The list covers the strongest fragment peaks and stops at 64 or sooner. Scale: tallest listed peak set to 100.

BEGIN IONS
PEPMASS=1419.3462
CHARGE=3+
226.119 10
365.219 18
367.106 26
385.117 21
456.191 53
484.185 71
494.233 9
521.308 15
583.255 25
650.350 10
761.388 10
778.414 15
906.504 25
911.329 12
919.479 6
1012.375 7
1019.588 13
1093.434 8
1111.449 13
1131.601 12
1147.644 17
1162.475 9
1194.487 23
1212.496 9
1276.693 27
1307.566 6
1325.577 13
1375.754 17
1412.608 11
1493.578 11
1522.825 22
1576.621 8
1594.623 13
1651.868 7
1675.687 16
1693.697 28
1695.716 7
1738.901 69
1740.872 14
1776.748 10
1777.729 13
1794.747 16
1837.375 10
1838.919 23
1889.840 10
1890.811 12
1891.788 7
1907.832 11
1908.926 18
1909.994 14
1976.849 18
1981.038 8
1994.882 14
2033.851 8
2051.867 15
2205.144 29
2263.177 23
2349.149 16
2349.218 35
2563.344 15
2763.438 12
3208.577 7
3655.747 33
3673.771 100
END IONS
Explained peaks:
  226.119 internal PQ
  365.219 y3
  367.106 b4-H2O
  385.117 b4
  456.191 a5
  484.185 b5
  521.308 y5
  583.255 b6
  650.350 y6
  761.388 y7-NH3
  778.414 y7
  906.504 y8
  919.479 y16++
  1019.588 y9
  1131.601 y21++
  1147.644 y10
  1162.475 b11
  1276.693 y11
  1375.754 y12
  1493.578 b14
  1522.825 y13
  1576.621 b15-H2O
  1594.623 b15
  1651.868 y14
  1675.687 b16-H2O
  1693.697 b16
  1738.901 y15
  1776.748 b17-H2O
  1777.729 b17-NH3
  1794.747 b17
  1837.375 y34++
  1890.811 b18-NH3
  1891.788 b18-NH3 13C
  1907.832 b18
  1976.849 b19-H2O
  1994.882 b19
  2033.851 b20-H2O
  2051.867 b20
  2205.144 y20
  2349.218 y22
  2563.344 y24
  2763.438 y26
  3208.577 y30
  3655.747 y34-H2O
  3673.771 y34
Leading candidate: C[+39.9949]PSGVVPAC[+57.0215]HNSEDTVTISGPQAAVSEFVEQLKQEGVFAK (confidence 70%) / none of these (confidence 30%)
Observed mass: 4255.017 Da

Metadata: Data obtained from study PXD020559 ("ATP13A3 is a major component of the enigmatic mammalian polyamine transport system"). Organism of origin: Cricetulus griseus. Experimental condition: strain: CHO cells; material: cells; extract: membrane fraction. Proteins were proteolysed with trypsin. Tandem mass spectra were obtained on Q Exactive HF. Fragment m/z values are singly charged equivalents where a charge could be assigned, and as recorded otherwise.